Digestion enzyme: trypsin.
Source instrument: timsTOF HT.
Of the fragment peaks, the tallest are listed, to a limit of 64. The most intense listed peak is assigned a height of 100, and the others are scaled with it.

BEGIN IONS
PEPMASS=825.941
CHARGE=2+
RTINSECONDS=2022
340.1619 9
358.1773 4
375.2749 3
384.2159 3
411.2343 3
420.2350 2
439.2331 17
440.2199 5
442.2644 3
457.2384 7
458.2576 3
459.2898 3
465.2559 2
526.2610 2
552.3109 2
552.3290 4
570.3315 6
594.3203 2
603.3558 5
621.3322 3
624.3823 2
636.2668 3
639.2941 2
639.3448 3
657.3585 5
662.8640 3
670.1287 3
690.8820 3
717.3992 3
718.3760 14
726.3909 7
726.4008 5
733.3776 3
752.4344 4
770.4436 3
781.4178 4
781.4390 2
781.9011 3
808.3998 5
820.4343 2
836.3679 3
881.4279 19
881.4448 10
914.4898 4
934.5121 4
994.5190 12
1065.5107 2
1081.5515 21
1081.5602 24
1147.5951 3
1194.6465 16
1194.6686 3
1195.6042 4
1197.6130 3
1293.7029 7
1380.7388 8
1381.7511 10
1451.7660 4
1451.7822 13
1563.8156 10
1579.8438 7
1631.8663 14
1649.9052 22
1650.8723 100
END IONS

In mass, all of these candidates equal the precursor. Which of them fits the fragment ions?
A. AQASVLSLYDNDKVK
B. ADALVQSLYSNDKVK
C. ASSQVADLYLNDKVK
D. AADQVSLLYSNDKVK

A (AQASVLSLYDNDKVK). Series b and y, matched ions: 17 for A, 2 for B, 2 for C and 2 for D.

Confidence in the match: secure, 99%
Ions assigned: 1650.8723 prec, 1081.5515 y9, 439.2331 b5-H2O, 1194.6465 y10, 718.3760 y6, 994.5190 y8, 881.4448 y7, 1381.7511 y12 13C, 340.1619 b4-H2O, 1380.7388 y12, 1293.7029 y11, 1579.8438 y14, 457.2384 b5, 726.3909 y13²⁺, 570.3315 b6, 603.3558 y5, 657.3585 b7, 440.2199 b5-NH3, 1451.7660 y13, 781.4178 y14-H2O²⁺, 358.1773 b4, 752.4344 b8-H2O, 690.8820 y12²⁺, 781.9011 y14-NH3²⁺, 770.4436 b8, 717.3992 y13-H2O²⁺, 639.3448 b7-H2O, 552.3109 b6-H2O